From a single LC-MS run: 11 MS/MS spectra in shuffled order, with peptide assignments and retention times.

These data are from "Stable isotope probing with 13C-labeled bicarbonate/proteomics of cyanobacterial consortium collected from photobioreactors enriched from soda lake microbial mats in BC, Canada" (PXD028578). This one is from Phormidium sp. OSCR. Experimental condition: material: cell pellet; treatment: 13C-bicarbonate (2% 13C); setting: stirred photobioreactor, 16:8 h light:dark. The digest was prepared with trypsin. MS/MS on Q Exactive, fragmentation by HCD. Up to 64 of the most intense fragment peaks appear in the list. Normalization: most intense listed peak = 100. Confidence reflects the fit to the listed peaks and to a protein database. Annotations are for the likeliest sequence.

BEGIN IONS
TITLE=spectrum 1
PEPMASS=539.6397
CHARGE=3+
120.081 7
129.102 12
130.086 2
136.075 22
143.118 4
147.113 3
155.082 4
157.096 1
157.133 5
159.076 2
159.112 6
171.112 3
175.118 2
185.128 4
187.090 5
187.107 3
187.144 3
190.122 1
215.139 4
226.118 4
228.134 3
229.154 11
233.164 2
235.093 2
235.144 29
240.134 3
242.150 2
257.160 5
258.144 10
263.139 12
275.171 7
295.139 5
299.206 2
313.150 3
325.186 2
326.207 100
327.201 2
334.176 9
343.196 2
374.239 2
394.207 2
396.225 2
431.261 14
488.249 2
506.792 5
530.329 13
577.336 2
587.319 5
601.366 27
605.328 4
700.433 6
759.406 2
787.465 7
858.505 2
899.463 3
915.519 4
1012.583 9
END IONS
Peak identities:
235.14,a(2)
601.37,y(6)
136.08,imm Y
431.26,y(4)
530.33,y(5)
129.10,y(1)-18
263.14,b(2)
258.14,y(2)-17
1012.58,y(11)
334.18,b(3)
275.17,y(2)
787.47,y(8)
700.43,y(7)
159.11,internal SV-28
157.13,internal AL-28
506.79,y(11)(2+)
257.16,y(2)-18
587.32,b(6)-18
226.12,internal PGA
143.12,internal VA-28
185.13,internal AL
915.52,y(10)
605.33,b(6)
155.08,internal PG
187.11,internal SV
147.11,y(1)
171.11,internal VA
228.13,internal VQ
899.46,b(10)-18
313.15,internal GTPG
343.20,internal ALGT
130.09,y(1)-17
159.08,internal GT
374.24,y(3)
242.15,internal ALG
759.41,b(8)
327.20,internal VAVG
577.34,a(6)
858.51,y(9)
157.10,internal VG
Top candidate: YVALGTPGASVAVGVQK
Reliability: 99%
tR = 125.5 min

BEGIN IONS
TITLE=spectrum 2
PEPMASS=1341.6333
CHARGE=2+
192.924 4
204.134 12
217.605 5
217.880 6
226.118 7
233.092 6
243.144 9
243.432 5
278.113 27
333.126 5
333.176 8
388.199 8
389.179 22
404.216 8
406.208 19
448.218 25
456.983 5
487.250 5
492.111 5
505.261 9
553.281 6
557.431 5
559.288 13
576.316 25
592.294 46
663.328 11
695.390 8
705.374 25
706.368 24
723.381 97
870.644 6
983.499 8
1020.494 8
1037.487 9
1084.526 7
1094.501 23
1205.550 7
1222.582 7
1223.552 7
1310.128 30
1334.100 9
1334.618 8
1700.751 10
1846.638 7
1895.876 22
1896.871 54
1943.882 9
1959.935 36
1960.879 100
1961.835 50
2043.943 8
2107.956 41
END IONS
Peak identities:
723.38,b(6)
592.29,y(6)
448.22,b(4)
576.32,b(5)
705.37,b(6)-18
1094.50,y(11)
1895.88,y(18)-64
406.21,internal YNK
559.29,b(5)-17
204.13,y(2)
663.33,y(7)
505.26,y(5)
1037.49,y(10)
983.50,b(8)
404.22,y(4)
333.18,y(3)
695.39,a(6)
1222.58,y(12)
1205.55,y(12)-17
487.25,y(5)-18
Top candidate: AVYNKFPYTTQM(+15.99)QGPNYASTAEGK
Reliability: 99%
tR = 102.7 min

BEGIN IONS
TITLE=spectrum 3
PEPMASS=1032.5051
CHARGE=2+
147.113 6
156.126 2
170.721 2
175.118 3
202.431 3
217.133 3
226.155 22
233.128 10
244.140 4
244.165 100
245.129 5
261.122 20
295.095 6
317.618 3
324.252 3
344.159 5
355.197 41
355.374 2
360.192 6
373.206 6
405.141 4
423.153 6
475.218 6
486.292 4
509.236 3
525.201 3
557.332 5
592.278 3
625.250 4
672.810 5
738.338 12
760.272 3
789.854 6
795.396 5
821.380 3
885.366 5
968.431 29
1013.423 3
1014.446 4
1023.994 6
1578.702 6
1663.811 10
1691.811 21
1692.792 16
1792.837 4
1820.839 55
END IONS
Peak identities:
244.17,y(2)
1820.84,b(16)
355.20,y(3)-18
226.16,y(2)-18
1691.81,b(15)
261.12,b(2)
1663.81,a(15)
233.13,a(2)
147.11,y(1)
789.85,b(14)(2+)
1578.70,b(14)
373.21,y(3)
1023.99,precursor-17(2+)
475.22,b(4)
360.19,b(3)
672.81,b(12)(2+)
795.40,y(14)(2+)
557.33,y(5)
1792.84,a(16)
486.29,y(4)
Top candidate: PYVDEEGGRLNNYAIEPK
Reliability: 99%
tR = 103.5 min

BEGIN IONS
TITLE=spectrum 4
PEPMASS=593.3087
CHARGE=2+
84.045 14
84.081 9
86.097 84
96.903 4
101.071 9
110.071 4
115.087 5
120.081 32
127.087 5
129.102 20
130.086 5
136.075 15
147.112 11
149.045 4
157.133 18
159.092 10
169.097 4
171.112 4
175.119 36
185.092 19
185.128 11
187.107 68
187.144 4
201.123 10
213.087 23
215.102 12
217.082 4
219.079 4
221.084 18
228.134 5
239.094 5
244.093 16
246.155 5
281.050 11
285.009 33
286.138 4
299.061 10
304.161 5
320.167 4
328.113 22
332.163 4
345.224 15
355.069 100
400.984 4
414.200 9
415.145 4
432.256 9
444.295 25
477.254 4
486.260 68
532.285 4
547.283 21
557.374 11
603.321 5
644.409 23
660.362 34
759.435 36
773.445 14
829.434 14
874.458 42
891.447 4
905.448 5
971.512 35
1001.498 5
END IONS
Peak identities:
86.10,imm L/I
486.26,y(9)(2+)
187.11,a(2)
874.46,y(8)
759.44,y(7)
175.12,y(1)
971.51,y(9)
444.30,y(4)
644.41,y(6)
213.09,internal PD
328.11,internal PDD
185.09,internal PD-28
345.22,y(3)
215.10,b(2)
557.37,y(5)
201.12,internal SL
246.16,y(2)
415.15,internal PDDS
171.11,internal VA
477.25,y(9)-18(2+)
Top candidate: DVPDDSLVVAR
Reliability: 99%
tR = 115.7 min

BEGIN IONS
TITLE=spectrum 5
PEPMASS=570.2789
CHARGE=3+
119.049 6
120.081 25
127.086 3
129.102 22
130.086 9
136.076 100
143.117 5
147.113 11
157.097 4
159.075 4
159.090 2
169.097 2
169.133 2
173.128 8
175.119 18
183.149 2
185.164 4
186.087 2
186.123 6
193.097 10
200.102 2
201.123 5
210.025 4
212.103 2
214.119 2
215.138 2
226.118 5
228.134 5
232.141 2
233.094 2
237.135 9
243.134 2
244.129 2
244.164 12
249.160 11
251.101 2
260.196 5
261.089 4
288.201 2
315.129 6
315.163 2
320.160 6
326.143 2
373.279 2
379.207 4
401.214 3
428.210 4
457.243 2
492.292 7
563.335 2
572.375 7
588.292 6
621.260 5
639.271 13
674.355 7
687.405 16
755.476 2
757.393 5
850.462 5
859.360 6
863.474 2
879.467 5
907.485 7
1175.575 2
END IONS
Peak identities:
136.08,imm Y
129.10,y(1)-18
687.41,y(6)
639.27,b(6)
147.11,y(1)
130.09,y(1)-17
237.14,b(2)
907.49,y(8)
572.38,y(5)
315.13,internal DAQ
859.36,b(8)
850.46,y(7)
621.26,b(6)-18
260.20,y(2)
428.21,internal DAQL
373.28,y(3)
200.10,internal AQ
Top candidate: VHTADDYGYDAQLLK
Reliability: 99%
tR = 103.2 min

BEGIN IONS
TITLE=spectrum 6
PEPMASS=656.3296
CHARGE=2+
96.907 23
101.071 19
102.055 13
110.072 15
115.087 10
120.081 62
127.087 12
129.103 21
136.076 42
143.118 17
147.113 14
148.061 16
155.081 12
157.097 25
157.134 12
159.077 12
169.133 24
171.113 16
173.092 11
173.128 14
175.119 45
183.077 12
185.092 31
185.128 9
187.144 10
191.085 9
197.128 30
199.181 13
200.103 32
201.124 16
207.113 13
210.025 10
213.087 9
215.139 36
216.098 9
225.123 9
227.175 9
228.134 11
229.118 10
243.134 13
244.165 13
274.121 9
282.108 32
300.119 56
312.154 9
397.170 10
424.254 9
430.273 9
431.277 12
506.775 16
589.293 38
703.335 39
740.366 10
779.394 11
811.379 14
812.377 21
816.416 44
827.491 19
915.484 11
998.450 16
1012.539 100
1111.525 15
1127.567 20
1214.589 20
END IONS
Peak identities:
1012.54,y(8)
300.12,b(3)
175.12,y(1)
816.42,y(6)
703.34,y(5)
589.29,y(4)
282.11,b(3)-18
185.09,b(2)
157.10,a(2)
1214.59,y(10)
1127.57,y(9)
506.78,y(8)(2+)
915.48,y(7)
397.17,b(4)
424.25,internal PVLN
312.15,internal DPV
Top candidate: PSDPVLNPMWR
Reliability: 99%
tR = 136.1 min

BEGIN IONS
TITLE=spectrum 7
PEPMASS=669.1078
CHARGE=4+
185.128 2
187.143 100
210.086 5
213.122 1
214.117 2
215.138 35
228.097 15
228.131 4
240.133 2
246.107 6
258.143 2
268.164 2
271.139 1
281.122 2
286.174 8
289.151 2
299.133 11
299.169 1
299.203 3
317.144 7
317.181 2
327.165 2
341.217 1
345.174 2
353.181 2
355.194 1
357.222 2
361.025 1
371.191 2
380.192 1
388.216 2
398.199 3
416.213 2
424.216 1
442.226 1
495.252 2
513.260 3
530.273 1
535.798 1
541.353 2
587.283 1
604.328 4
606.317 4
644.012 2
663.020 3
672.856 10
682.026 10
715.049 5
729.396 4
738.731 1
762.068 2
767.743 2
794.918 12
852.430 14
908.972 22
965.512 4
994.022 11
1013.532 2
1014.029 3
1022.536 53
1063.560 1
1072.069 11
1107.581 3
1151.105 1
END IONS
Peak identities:
187.14,a(2)
1022.54,y(18)(2+)
215.14,b(2)
908.97,y(15)(2+)
228.10,internal ASS-18
852.43,y(14)(2+)
794.92,y(13)(2+)
1072.07,y(19)(2+)
994.02,y(17)(2+)
682.03,y(18)(3+)
672.86,y(11)(2+)
286.17,b(3)
317.14,internal ASSA
246.11,internal ASS
715.05,y(19)(3+)
606.32,y(15)(3+)
965.51,y(16)(2+)
729.40,y(12)(2+)
604.33,y(10)(2+)
228.13,internal AVG
663.02,y(17)(3+)
1107.58,y(20)(2+)
1014.03,y(18)-17(2+)
513.26,b(6)-18
345.17,internal SSAV
357.22,y(6)(2+)
214.12,internal VGG
258.14,internal SAV
1013.53,y(18)-18(2+)
644.01,y(16)(3+)
240.13,internal SAV-18
767.74,y(21)(3+)
185.13,internal LA
268.16,b(3)-18
541.35,y(4)
442.23,b(5)-18
1151.11,y(21)(2+)
355.19,b(4)-18
535.80,y(9)(2+)
1063.56,y(19)-17(2+)
738.73,y(20)(3+)
341.22,internal GGIL
Top candidate: TLASSAVGGILDMIHHVEQ(+0.98)TAPLRR
Reliability: 95%
tR = 240.4 min

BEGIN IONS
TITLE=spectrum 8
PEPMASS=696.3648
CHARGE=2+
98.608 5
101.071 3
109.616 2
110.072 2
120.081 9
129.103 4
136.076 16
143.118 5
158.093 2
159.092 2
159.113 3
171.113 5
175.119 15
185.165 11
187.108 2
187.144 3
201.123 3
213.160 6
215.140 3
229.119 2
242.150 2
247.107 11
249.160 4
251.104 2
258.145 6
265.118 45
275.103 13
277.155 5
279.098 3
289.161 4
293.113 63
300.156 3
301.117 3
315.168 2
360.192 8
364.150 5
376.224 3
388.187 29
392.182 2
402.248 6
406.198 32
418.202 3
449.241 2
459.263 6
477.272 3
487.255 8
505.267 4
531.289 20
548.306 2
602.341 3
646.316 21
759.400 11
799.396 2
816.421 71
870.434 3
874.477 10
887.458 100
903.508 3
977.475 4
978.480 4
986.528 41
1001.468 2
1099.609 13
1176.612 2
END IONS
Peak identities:
887.46,y(8)
816.42,y(7)
293.11,b(2)
265.12,a(2)
986.53,y(9)
406.20,b(3)
388.19,b(3)-18
646.32,y(5)
531.29,y(4)
136.08,imm Y
175.12,y(1)
275.10,b(2)-18
1099.61,y(10)
185.17,internal LV-28
759.40,y(6)
487.26,b(4)-18
213.16,internal LV
402.25,y(3)
143.12,internal VA-28
277.16,internal YL
171.11,internal VA
505.27,b(4)
249.16,internal YL-28
289.16,y(2)
201.12,internal ID-28
870.43,y(8)-17
376.22,internal YLV
477.27,a(4)
799.40,y(7)-17
229.12,internal ID
242.15,internal AGI
158.09,y(1)-17
Top candidate: EYLVAGIDEINR
Reliability: 99%
tR = 139.2 min

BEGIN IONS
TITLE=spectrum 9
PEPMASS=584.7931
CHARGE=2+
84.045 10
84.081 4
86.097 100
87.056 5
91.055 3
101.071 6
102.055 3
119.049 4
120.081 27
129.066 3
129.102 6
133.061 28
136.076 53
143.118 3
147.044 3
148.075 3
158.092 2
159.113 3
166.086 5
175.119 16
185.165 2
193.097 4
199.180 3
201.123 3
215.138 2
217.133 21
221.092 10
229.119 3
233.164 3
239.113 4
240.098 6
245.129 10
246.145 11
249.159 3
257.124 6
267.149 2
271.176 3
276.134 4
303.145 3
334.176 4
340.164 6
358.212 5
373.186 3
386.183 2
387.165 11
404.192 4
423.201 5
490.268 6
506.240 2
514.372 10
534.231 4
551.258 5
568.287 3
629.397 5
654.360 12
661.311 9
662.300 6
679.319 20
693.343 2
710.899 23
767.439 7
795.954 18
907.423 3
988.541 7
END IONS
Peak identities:
86.10,imm L/I
133.06,y(1)
120.08,imm F
217.13,internal PF-28
679.32,b(5)
387.17,b(3)-17
246.15,y(2)
84.05,imm Q-17
245.13,internal PF
661.31,b(5)-18
257.12,b(2)
240.10,b(2)-17
662.30,b(5)-17
101.07,a(1)
490.27,y(4)
551.26,b(4)
87.06,imm N
358.21,internal PFI
423.20,internal QFF
404.19,b(3)
534.23,b(4)-17
276.13,internal QF
239.11,b(2)-18
229.12,y(2)-17
373.19,internal FQP
386.18,b(3)-18
Top candidate: QQFFQPFIN
Reliability: 99%
tR = 188.8 min

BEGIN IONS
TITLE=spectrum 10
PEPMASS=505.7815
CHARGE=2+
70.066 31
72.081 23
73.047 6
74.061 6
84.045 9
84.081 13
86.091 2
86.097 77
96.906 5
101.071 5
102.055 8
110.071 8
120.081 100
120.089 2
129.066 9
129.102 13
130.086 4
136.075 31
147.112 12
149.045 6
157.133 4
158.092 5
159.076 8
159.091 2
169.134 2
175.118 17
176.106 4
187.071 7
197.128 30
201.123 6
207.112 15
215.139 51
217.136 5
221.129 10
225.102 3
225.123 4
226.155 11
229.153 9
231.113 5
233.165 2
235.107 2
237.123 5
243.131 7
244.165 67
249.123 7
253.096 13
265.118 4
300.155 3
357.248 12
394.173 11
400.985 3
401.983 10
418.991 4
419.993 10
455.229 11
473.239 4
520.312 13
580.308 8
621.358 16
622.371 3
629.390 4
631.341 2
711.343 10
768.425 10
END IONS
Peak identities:
120.08,imm F
86.10,imm L/I
244.17,y(2)
215.14,a(2)
70.07,imm P
136.08,imm Y
621.36,y(5)
129.10,y(1)-18
520.31,y(4)
84.08,imm K-17
147.11,y(1)
357.25,y(3)
226.16,y(2)-18
768.43,y(6)
221.13,internal FT-28
84.05,imm E-18
102.06,a(1)
243.13,b(2)
249.12,internal FT
74.06,imm T
231.11,internal FT-18
237.12,internal TY-28
130.09,y(1)-17
225.12,b(2)-18
473.24,b(4)-18
265.12,internal TY
Top candidate: EIFTYLPK
Reliability: 99%
tR = 134.0 min

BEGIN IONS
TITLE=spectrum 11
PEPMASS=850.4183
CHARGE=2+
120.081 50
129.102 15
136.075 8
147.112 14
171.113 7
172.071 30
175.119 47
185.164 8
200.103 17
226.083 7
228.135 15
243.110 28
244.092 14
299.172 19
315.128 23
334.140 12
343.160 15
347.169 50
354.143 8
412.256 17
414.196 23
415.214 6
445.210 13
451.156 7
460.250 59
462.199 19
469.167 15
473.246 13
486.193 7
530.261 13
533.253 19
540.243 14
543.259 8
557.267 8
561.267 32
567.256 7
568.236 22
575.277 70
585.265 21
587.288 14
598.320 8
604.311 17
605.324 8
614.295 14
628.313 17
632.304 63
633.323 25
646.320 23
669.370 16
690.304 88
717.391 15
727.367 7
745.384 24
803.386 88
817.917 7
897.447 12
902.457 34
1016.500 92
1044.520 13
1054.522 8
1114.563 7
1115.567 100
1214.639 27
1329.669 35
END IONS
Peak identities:
1115.57,y(10)
1016.50,y(9)
690.30,y(6)
803.39,y(7)
575.28,y(5)
460.25,y(4)
347.17,y(3)
175.12,y(1)
1329.67,y(12)
902.46,y(8)
172.07,b(2)
243.11,b(3)
1214.64,y(11)
414.20,internal AQDV
315.13,internal AQD
568.24,b(6)-17
585.27,b(6)
200.10,internal AQ
412.26,internal VVNV
469.17,b(5)-17
343.16,internal QDV
244.09,internal QD
897.45,b(9)
354.14,b(4)-17
557.27,y(5)-18
486.19,b(5)
171.11,internal IG
226.08,b(3)-17
567.26,b(6)-18
Top candidate: GNAQDVVNVIN(+0.98)DIGDR
Reliability: 99%
tR = 132.2 min